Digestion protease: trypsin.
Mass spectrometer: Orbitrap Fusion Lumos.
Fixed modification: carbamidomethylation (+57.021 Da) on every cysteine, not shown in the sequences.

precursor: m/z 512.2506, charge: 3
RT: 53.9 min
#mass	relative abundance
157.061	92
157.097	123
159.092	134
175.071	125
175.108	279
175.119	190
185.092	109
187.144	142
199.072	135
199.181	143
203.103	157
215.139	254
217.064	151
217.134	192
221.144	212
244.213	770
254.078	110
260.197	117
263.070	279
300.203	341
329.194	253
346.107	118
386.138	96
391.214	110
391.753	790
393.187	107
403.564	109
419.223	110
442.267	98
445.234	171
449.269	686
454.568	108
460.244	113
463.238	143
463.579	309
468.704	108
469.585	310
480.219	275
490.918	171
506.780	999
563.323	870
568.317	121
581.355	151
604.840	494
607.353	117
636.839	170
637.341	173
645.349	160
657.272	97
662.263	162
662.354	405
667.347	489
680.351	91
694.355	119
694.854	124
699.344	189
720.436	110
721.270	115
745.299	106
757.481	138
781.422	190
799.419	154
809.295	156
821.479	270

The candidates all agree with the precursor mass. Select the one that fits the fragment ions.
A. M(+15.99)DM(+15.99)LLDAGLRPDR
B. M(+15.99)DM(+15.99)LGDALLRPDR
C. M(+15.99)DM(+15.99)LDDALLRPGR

C fits best.

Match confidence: 99%
Annotation:
mz,ion
175.119,y1
199.072,b2-CH4SO
263.070,b2
329.194,y3
346.107,b3-CH4SO
391.753,y7 2+
449.269,y8 2+
463.238,y12 3+
490.918,parent-CH4SO 3+
506.780,y9 2+
563.323,y10 2+
581.355,y5-NH3
604.840,y11-CH4SO 2+
636.839,y11 2+
637.341,y11 2+ isotope
662.354,y12-CH4SO 2+
694.355,y12 2+
694.854,y12 2+ isotope